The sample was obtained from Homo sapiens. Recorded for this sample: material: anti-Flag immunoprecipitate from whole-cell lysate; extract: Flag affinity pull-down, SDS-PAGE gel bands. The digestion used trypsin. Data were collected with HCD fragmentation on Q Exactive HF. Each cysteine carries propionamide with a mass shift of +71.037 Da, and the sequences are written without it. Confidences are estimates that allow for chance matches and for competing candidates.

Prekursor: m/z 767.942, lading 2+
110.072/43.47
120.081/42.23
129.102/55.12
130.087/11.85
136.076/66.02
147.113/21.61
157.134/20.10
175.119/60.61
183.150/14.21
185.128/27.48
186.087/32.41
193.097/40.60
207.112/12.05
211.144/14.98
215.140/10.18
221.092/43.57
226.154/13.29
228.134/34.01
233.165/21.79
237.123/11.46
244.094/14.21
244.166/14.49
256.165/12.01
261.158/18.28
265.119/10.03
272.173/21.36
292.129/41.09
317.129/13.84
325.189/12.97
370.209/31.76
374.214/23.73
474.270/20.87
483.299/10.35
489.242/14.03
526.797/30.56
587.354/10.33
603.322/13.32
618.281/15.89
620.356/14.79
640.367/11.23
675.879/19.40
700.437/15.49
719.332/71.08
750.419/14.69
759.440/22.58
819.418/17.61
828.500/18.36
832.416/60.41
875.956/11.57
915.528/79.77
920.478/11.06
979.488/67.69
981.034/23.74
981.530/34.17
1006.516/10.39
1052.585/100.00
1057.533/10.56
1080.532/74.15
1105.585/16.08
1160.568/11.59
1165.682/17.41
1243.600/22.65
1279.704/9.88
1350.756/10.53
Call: ALANIHSQLLGLER
Probability correct: 0.99
Calculated monoisotopic mass: 1533.8627 Da
Explained intensity: 35%
Bonds covered: 10 of 13
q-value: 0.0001
Source protein: Protein tweety homolog 1 (TTYH1, Q9H313)
Position in protein: 321-334
Species: Homo sapiens
Order taken from the database: A1-L2, G11-E13
Ion assignments: 1052.585 y9, 915.528 y8, 175.119 y1, 110.072 Imm-H, 370.209 b4, 526.797 y9^2, 185.128 b2, 759.440 prec-17^2, 474.270 y4, 157.134 a2, 675.879 y12^2, 828.500 y7, 1165.682 y10, 700.437 y6, 620.356 b6, 603.322 b6-17, 256.165 b3, 640.367 y11^2, 1350.756 y12, 483.299 b5, 587.354 y5, 1279.704 y11